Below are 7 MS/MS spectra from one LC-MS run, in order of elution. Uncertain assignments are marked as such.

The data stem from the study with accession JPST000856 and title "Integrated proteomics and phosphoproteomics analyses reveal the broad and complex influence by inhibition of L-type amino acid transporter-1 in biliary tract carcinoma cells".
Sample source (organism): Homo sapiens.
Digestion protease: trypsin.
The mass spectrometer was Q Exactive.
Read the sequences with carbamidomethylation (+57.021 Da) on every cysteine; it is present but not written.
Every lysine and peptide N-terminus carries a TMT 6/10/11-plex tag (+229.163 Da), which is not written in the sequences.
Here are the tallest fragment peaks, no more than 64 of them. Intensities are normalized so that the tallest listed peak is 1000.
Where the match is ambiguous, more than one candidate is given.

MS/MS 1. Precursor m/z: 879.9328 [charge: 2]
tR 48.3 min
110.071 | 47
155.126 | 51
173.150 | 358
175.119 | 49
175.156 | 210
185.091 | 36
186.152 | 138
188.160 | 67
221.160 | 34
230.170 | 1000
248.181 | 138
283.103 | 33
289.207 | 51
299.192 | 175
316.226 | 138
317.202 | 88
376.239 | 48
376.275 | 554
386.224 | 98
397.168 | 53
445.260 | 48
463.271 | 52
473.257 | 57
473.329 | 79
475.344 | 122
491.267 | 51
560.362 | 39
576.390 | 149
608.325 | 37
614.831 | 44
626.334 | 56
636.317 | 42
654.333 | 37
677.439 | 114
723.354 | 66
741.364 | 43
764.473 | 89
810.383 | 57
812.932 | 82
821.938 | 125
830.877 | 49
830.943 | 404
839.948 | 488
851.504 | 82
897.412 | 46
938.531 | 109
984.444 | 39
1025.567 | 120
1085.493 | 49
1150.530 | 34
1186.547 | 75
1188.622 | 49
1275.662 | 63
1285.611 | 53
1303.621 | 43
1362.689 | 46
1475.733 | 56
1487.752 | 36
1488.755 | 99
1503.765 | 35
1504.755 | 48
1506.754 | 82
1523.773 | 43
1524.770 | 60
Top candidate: S[Phospho]SSYSSSSTTVK
Assignment confidence: fairly confident
Theoretical neutral mass: 1757.8490 Da
Precursor mass error: +1.2 ppm
Cleavages seen: 11 of 11
Order not shown by the fragments: none
Matched peaks: [(376.275, "y1 +K"), (475.344, "y2 +V"), (576.390, "y3 +T"), (677.439, "y4 +T"), (764.473, "y5 +S"), (851.504, "y6 +S"), (938.531, "y7 +S"), (1025.567, "y8 +S"), (1188.622, "y9 +Y"), (1275.662, "y10 +S"), (1362.689, "y11 +S"), (397.168, "b1 +S[Phospho]"), (386.224, "b2-H3PO4"), (473.257, "b3-H3PO4"), (636.317, "b4-H3PO4"), (723.354, "b5-H3PO4"), (810.383, "b6-H3PO4"), (897.412, "b7-H3PO4"), (984.444, "b8-H3PO4"), (1085.493, "b9-H3PO4"), (1186.547, "b10-H3PO4"), (1285.611, "b11-H3PO4"), (830.943, "precursor-H3PO4 2+"), (230.170, "cleaved tag")]

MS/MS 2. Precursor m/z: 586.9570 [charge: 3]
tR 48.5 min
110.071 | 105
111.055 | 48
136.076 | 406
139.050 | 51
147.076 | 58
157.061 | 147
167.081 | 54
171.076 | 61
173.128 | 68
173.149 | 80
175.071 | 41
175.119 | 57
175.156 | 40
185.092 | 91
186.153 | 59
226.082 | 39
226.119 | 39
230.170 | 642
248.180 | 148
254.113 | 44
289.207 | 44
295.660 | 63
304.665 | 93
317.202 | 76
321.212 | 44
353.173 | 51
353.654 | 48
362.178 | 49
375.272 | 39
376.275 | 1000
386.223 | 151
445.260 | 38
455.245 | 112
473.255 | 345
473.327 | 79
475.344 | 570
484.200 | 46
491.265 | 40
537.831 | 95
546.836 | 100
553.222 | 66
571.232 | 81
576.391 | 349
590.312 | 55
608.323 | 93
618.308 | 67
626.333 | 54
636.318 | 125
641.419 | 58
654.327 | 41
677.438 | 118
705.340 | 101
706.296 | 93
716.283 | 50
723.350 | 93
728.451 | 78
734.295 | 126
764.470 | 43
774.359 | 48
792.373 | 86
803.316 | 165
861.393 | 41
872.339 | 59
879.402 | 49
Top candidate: SS[Phospho]SYSSSSTTVK
Assignment confidence: fairly confident
Could also be: S[Phospho]SSYSSSSTTVK [doubtful]
The fragments leave the site open.
Theoretical neutral mass: 1757.8490 Da
Precursor mass error: +0.1 ppm
Cleavages seen: 9 of 11
Order not shown by the fragments: none
Matched peaks (best match): [(376.275, "y1 +K"), (475.344, "y2 +V"), (576.391, "y3 +T"), (677.438, "y4 +T"), (764.470, "y5 +S"), (317.202, "b1 +S"), (484.200, "b2 +S[Phospho]"), (571.232, "b3 +S"), (734.295, "b4 +Y"), (386.223, "b2-H3PO4"), (473.255, "b3-H3PO4"), (553.222, "b3-H2O"), (636.318, "b4-H3PO4"), (716.283, "b4-H2O"), (723.350, "b5-H3PO4"), (803.316, "b5-H2O"), (289.207, "a1"), (706.296, "a4"), (147.076, "int. SS-CO"), (157.061, "int. SS-H2O"), (175.071, "int. SS"), (136.076, "immonium Y"), (230.170, "cleaved tag")]

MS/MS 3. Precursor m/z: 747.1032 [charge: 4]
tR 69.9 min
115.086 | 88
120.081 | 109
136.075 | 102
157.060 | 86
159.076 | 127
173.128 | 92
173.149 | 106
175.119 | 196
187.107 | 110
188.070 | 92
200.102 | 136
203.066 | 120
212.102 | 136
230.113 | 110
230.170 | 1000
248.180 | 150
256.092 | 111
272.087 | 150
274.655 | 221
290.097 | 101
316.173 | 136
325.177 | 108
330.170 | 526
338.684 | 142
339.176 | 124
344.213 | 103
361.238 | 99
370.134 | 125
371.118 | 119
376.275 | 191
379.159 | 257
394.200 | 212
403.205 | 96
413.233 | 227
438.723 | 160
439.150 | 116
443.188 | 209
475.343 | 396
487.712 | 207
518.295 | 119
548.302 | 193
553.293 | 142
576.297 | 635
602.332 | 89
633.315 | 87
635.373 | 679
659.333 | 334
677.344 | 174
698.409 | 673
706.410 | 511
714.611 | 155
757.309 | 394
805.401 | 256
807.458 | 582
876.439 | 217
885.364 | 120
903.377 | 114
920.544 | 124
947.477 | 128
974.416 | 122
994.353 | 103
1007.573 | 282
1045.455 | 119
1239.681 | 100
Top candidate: GGS[Phospho]YTQAASSDSAQGSDVSLTACKV
Assignment confidence: confident
Theoretical neutral mass: 2984.3840 Da
Precursor mass error: -0.1 ppm
Cleavages seen: 10 of 24
Order not shown by the fragments: G1-G2, S3-Q6, S9-V18, K24-V25
Matched peaks: [(475.343, "y2 +KV"), (635.373, "y3 +C"), (706.410, "y4 +A"), (807.458, "y5 +T"), (920.544, "y6 +L"), (1007.573, "y7 +S"), (344.213, "b2 +GG"), (903.377, "b6"), (974.416, "b7 +A"), (1045.455, "b8 +A"), (602.332, "y9-H2O 2+"), (413.233, "b3-H3PO4"), (576.297, "b4-H3PO4"), (677.344, "b5-H3PO4"), (757.309, "b5-H2O"), (805.401, "b6-H3PO4"), (885.364, "b6-H2O"), (876.439, "b7-H3PO4"), (947.477, "b8-H3PO4"), (159.076, "int. AS"), (187.107, "int. VS"), (200.102, "int. QA"), (203.066, "int. SD"), (212.102, "int. TQ-H2O"), (230.113, "int. TQ"), (272.087, "int. SSD-H2O"), (290.097, "int. SSD"), (518.295, "int. CK"), (136.075, "immonium Y"), (230.170, "cleaved tag")]

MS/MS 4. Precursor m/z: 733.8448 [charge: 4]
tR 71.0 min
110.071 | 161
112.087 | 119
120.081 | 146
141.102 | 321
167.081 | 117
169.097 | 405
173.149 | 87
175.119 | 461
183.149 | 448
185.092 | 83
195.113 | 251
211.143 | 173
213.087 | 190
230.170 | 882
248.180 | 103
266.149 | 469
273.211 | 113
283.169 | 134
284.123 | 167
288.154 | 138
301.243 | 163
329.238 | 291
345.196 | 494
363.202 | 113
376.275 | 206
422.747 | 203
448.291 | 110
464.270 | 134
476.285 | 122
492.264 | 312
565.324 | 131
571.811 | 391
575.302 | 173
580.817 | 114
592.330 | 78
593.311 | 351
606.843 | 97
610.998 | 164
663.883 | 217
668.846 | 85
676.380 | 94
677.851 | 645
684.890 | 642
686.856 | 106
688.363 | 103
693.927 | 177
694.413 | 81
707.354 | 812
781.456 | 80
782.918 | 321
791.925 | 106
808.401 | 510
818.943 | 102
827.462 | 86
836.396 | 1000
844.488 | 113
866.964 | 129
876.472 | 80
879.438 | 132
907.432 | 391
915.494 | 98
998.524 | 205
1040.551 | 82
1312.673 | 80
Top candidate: DFTNEAPPAPLPDASAS[Phospho]PLS[Phospho]PHRR
Assignment confidence: leaning
Could also be: DFTNEAPPAPLPDAS[Phospho]ASPLS[Phospho]PHRR [doubtful]
The fragments leave the site open.
Matched peaks (best match): [(175.119, "y1 +R"), (565.324, "y4 +PHR"), (283.169, "y4 2+"), (345.196, "b1 +D"), (492.264, "b2 +F"), (593.311, "b3 +T"), (707.354, "b4 +N"), (836.396, "b5 +E"), (907.432, "b6 +A"), (844.488, "y7-H3PO4"), (422.747, "y7-H3PO4 2+"), (575.302, "b3-H2O"), (464.270, "a2"), (808.401, "a5"), (879.438, "a6"), (266.149, "int. APP"), (284.123, "int. PDA"), (363.202, "int. PPAP"), (476.285, "int. PPAPL"), (110.071, "immonium H"), (112.087, "immonium R-NH3"), (120.081, "immonium F"), (230.170, "cleaved tag")]

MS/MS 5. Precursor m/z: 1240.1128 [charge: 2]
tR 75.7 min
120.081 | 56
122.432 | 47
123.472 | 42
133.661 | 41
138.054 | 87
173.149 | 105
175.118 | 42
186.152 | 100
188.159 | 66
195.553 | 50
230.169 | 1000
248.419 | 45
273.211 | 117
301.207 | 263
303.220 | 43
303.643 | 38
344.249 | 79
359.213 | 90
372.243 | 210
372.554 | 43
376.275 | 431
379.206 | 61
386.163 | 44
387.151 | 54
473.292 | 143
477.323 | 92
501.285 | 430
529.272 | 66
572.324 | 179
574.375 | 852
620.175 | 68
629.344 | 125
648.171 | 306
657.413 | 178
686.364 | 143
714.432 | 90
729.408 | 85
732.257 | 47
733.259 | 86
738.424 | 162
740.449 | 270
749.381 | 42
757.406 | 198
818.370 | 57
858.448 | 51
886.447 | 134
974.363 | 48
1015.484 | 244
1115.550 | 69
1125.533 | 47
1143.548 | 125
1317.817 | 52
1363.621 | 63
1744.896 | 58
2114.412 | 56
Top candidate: AAEAGGAEEQYGFLTT[Phospho]PTK
Assignment confidence: fairly confident
Theoretical neutral mass: 2478.2085 Da
Precursor mass error: +1.0 ppm
Cleavages seen: 14 of 18
Order not shown by the fragments: Y11-G12, F13-T16
Matched peaks: [(376.275, "y1 +K"), (477.323, "y2 +T"), (574.375, "y3 +P"), (301.207, "b1 +A"), (372.243, "b2 +A"), (501.285, "b3 +E"), (572.324, "b4 +A"), (629.344, "b5 +G"), (686.364, "b6 +G"), (757.406, "b7 +A"), (886.447, "b8 +E"), (1015.484, "b9 +E"), (1143.548, "b10 +Q"), (1363.621, "b12 +YG"), (657.413, "y4-H3PO4"), (1125.533, "b10-H2O"), (273.211, "a1"), (344.249, "a2"), (473.292, "a3"), (729.408, "a7"), (858.448, "a8"), (1115.550, "a10"), (387.151, "int. EEQ"), (120.081, "immonium F"), (230.169, "cleaved tag")]

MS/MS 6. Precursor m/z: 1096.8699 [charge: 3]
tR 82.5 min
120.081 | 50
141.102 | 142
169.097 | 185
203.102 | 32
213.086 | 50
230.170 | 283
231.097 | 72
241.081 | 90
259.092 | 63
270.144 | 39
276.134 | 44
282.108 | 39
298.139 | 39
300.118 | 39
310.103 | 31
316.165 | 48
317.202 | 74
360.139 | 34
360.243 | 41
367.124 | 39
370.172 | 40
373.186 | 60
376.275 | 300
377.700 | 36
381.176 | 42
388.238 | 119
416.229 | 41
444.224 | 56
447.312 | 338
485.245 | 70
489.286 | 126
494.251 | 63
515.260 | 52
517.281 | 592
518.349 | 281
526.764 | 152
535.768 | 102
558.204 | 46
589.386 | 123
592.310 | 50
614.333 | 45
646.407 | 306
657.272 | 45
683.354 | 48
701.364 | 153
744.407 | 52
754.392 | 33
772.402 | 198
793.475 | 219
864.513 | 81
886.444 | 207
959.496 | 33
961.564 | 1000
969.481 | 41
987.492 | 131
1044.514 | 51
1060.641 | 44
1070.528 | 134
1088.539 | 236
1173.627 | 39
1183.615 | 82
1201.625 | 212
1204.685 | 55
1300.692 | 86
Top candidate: no confident match

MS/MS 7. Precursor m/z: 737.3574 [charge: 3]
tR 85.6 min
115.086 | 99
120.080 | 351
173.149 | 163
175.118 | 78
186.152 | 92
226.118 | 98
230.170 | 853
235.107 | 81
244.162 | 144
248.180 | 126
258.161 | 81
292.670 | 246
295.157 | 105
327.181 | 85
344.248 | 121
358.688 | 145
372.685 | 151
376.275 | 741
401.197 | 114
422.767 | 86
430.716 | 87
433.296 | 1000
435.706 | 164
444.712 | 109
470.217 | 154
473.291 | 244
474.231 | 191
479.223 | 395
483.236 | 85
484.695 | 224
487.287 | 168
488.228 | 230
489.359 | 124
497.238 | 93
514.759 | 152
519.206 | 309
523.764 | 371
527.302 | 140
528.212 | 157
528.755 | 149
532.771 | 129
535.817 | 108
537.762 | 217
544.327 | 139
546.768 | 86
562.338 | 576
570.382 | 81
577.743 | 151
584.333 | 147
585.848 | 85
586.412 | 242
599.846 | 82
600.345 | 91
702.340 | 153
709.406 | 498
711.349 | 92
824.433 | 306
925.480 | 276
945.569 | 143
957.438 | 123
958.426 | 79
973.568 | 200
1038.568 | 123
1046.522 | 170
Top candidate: RES[Phospho]CGSSVLTDFEGK
Assignment confidence: confident
Theoretical neutral mass: 2209.0492 Da
Precursor mass error: +0.5 ppm
Cleavages seen: 8 of 14
Order not shown by the fragments: R1-E2, S3-V8
Matched peaks: [(376.275, "y1 +K"), (433.296, "y2 +G"), (562.338, "y3 +E"), (709.406, "y4 +F"), (824.433, "y5 +D"), (925.480, "y6 +T"), (1038.568, "y7 +L"), (258.161, "b2 2+ +RE"), (544.327, "y3-H2O"), (584.333, "b3-H3PO4"), (292.670, "b3-H3PO4 2+"), (372.685, "b4-H3PO4 2+"), (401.197, "b5-H3PO4 2+"), (444.712, "b6-H3PO4 2+"), (484.695, "b6-H2O 2+"), (488.228, "b7-H3PO4 2+"), (528.212, "b7-H2O 2+"), (537.762, "b8-H3PO4 2+"), (577.743, "b8-H2O 2+"), (702.340, "b11-H3PO4 2+"), (120.080, "immonium F"), (230.170, "cleaved tag")]